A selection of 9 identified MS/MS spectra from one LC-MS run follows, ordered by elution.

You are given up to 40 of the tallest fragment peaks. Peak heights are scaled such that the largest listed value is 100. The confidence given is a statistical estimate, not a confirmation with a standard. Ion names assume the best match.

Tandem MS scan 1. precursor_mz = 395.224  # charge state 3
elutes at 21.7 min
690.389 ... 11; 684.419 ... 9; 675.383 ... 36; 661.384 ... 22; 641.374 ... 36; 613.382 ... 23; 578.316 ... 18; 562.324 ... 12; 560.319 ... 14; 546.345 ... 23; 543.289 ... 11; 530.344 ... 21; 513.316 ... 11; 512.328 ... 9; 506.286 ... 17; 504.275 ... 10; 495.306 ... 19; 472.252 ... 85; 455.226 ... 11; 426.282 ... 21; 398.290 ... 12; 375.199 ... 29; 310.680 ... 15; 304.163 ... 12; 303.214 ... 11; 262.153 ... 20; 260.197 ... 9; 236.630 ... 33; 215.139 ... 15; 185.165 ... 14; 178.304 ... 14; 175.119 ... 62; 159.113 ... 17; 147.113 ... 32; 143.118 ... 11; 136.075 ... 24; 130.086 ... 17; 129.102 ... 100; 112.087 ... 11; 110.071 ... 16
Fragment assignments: y1 +R = 175.119, y2 +E = 304.163, y3 +A = 375.199, y4 +P = 472.252, y4^2 = 236.630, y5 +A = 543.289, b4 = 426.282, b5 +S = 513.316, b6 +Q = 641.374, y4-17 = 455.226, b5-18 = 495.306, a4 = 398.290, a6 = 613.382, imm. R-17 = 112.087
Interpretation: ARVVSQAPAER
Probability correct: 99%

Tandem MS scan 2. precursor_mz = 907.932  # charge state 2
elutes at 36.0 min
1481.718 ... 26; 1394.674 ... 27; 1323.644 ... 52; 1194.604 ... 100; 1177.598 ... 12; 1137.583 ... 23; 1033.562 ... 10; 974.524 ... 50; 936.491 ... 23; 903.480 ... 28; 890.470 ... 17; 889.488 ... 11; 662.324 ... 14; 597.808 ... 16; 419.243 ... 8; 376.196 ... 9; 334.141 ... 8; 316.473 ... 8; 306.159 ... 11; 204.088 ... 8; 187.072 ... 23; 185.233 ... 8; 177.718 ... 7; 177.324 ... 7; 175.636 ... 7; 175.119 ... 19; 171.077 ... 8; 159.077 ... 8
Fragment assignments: y1 +R = 175.119, y2 +M = 306.159, y3 +I = 419.243, y7 = 903.480, y8 +A = 974.524, y9 +Y = 1137.583, y11 +DA = 1323.644, y11^2 = 662.324, y12 +A = 1394.674, y13 +S = 1481.718, b2 +GE = 187.072, b3 +F = 334.141, a2 = 159.077
Interpretation: GEFSADAYANNQKIMR
Probability correct: 99%

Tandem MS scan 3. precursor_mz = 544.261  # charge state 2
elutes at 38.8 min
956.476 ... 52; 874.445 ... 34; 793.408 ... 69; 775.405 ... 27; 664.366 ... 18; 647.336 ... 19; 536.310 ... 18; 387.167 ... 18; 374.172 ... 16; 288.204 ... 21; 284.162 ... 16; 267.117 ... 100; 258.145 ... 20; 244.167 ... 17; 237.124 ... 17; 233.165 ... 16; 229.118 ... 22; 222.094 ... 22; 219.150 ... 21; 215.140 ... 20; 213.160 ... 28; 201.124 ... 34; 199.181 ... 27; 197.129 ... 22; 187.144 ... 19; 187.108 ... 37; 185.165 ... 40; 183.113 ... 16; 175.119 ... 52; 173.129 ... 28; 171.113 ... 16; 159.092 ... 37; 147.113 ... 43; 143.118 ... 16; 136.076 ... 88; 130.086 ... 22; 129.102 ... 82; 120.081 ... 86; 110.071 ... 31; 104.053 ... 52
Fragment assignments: y1 +K = 147.113, y4 +FLE = 536.310, y5 +Q = 664.366, y6 +E = 793.408, y7 +Y = 956.476, y1-18 = 129.102, y1-17 = 130.086, y2-18 = 258.145, y5-17 = 647.336, y6-18 = 775.405, a2 = 267.117, imm. M = 104.053, imm. F = 120.081, imm. Y = 136.076
Interpretation: MYEQFLEK
Probability correct: 99%

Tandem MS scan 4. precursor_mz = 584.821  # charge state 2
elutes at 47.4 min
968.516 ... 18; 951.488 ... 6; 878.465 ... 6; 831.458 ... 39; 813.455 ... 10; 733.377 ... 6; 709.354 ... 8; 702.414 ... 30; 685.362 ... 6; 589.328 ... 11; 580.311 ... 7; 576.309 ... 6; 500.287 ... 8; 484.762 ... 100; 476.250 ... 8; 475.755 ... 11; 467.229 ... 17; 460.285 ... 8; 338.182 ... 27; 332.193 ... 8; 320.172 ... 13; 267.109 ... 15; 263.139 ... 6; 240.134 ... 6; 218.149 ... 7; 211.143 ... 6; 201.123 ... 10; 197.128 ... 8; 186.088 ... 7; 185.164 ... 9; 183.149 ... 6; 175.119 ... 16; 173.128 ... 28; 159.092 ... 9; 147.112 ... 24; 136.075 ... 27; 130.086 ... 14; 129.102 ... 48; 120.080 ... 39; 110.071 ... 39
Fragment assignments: y1 +K = 147.112, y2 +A = 218.149, y3 +N = 332.193, y4 +K = 460.285, y5 +E = 589.328, y6 +I = 702.414, y7 +E = 831.458, y8 +H = 968.516, y8^2 = 484.762, b2 +SL = 201.123, b3 +H = 338.182, b4 +E = 467.229, b5 +I = 580.311, b6 +E = 709.354, b8 +KN = 951.488, b8^2 = 476.250, y1-18 = 129.102, y1-17 = 130.086, y7-18 = 813.455, y8-18^2 = 475.755, b3-18 = 320.172, a2 = 173.128, precursor-17^2 = 576.309, int NA = 186.088, int HE = 267.109, imm. H = 110.071
Interpretation: SLHEIEKNAK
Probability correct: 99%

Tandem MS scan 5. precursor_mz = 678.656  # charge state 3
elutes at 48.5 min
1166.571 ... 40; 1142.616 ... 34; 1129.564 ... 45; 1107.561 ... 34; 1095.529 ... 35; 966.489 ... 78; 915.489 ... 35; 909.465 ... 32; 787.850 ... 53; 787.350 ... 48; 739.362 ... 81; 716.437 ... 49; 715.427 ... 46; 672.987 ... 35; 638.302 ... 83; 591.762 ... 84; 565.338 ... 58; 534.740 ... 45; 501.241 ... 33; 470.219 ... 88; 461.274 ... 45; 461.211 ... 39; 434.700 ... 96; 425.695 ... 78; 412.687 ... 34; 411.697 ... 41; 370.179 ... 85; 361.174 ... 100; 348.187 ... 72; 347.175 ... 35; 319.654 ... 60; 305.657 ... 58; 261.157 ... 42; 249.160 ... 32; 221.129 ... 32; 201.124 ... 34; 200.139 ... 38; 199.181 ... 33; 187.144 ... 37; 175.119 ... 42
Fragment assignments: y2 +NK = 261.157, y3 +S = 348.187, y4 +I = 461.274, y8 = 909.465, y9 +G = 966.489, y10 +E = 1095.529, y11 +A = 1166.571, b5 = 501.241, b6 +H = 638.302, b6^2 = 319.654, b7^2 +T = 370.179, b8^2 +E = 434.700, b9^2 +A = 470.219, b10^2 +E = 534.740, b12^2 +GG = 591.762, b15^2 +IYD = 787.350, b7-18^2 = 361.174, b8-18^2 = 425.695, b9-18^2 = 461.211, precursor-17^3 = 672.987, int IS = 201.124, b15^2 isotope = 787.850
Interpretation: GTRGEHTEAEGGIYDISNK
Probability correct: 99%

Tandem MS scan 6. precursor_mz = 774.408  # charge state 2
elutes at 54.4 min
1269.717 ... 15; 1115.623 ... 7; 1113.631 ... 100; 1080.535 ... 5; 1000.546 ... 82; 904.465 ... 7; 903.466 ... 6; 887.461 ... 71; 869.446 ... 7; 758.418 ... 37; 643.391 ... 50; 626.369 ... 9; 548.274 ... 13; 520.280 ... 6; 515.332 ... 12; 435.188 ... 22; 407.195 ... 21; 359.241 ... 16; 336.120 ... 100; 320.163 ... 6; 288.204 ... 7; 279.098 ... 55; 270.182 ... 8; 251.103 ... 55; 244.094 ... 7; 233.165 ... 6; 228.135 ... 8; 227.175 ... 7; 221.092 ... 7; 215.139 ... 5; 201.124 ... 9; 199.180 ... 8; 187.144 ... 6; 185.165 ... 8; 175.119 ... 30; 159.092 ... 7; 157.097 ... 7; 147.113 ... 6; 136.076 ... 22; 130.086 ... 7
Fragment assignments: y1 +R = 175.119, y2 +L = 288.204, y3 +A = 359.241, y5 +GV = 515.332, y6 +Q = 643.391, y7 +D = 758.418, y8 +E = 887.461, y9 +L = 1000.546, y10 +L = 1113.631, y12 +GV = 1269.717, b2 +DY = 279.098, b3 +G = 336.120, b4 +V = 435.188, b5 +L = 548.274, y6-17 = 626.369, y8-18 = 869.446, a2 = 251.103, a4 = 407.195, a5 = 520.280, int GV = 157.097, int LL-28 = 199.180, int YG = 221.092, int LL = 227.175, int GVA = 228.135, int DQ = 244.094, int GVL = 270.182, int YGV = 320.163, imm. Y = 136.076
Interpretation: DYGVLLEDQGVALR
Probability correct: 99%

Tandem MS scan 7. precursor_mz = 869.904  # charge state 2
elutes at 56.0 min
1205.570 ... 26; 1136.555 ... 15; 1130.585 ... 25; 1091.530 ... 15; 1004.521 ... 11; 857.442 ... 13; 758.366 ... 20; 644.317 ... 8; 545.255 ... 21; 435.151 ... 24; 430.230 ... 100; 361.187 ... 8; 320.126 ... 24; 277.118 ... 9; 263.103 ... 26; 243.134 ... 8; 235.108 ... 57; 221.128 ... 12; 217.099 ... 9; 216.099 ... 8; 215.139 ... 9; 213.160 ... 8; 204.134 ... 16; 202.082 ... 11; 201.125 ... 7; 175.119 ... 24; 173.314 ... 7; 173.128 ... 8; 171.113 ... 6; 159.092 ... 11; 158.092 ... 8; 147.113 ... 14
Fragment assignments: y1 +K = 147.113, y2 +G = 204.134, y4 +PE = 430.230, y5 +D = 545.255, y6 +V = 644.317, y7 +N = 758.366, y8 +V = 857.442, y10 +SF = 1091.530, y11 +N = 1205.570, b2 +DF = 263.103, b3 +G = 320.126, b4 +D = 435.151, a2 = 235.108, int NS = 202.082, int FVN = 361.187
Interpretation: DFGDVNSFVNVDPEGK
Probability correct: 99%

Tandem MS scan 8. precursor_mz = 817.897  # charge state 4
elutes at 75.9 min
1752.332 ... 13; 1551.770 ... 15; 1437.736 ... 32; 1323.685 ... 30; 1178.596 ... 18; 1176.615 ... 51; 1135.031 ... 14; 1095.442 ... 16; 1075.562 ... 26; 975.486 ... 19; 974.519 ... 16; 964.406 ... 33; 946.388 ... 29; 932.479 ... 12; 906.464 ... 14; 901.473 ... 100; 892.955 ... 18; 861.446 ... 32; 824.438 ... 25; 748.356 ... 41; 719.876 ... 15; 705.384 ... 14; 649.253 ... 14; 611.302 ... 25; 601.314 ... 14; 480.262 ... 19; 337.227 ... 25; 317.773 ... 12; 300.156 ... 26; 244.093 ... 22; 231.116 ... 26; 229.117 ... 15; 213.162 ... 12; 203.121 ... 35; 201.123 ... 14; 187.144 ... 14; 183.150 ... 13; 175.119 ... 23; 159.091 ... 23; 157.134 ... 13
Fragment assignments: y1 +R = 175.119, y4 +FAS = 480.262, y5 +M = 611.302, y6 +H = 748.356, y7 +L = 861.446, y8 +L = 974.519, y9 +T = 1075.562, y10 +T = 1176.615, y11 +F = 1323.685, y12 +N = 1437.736, y14^2 +PI = 824.438, y16^2 +PG = 901.473, y16^3 = 601.314, y16-17^2 = 892.955, int DL-28 = 201.123, int DL = 229.117, int LDA = 300.156
Interpretation: M[Oxidation]VSDSDLDAM[Oxidation]LADAPGPINFTTLLHMFASR
Probability correct: 90%

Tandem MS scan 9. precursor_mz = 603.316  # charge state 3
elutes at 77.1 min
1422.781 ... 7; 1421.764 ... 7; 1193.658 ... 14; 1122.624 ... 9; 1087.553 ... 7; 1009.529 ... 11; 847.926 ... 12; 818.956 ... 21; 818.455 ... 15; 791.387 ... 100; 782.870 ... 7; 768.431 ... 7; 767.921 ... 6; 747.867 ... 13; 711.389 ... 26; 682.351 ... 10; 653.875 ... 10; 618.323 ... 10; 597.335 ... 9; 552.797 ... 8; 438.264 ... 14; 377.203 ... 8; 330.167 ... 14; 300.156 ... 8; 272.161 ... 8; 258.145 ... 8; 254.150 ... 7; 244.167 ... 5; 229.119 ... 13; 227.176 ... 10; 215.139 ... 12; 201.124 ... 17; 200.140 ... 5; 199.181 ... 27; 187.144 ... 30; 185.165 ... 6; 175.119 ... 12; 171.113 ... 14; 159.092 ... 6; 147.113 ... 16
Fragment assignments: y1 +R = 175.119, y7^2 = 438.264, y10^2 +GGD = 552.797, y11^2 +M = 618.323, y12^2 +Q = 682.351, y13^2 +M = 747.867, y14^2 +S = 791.387, y15^2 +I = 847.926, b2 +II = 227.176, y14-17^2 = 782.870, a2 = 199.181, int LG = 171.113, int IS = 201.124, int DL = 229.119
Interpretation: IISMQMGGDLGQVFRR
Probability correct: 99%

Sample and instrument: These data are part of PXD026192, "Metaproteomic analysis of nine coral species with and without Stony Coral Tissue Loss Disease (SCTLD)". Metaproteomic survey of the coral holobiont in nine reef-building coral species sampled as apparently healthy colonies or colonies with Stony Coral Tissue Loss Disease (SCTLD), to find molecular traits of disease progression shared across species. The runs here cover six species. Sample conditions: organism: Pseudodiploria strigosa; material: coral nubbin (tissue with skeleton). The protease used was trypsin. MS instrument: Orbitrap Fusion Lumos.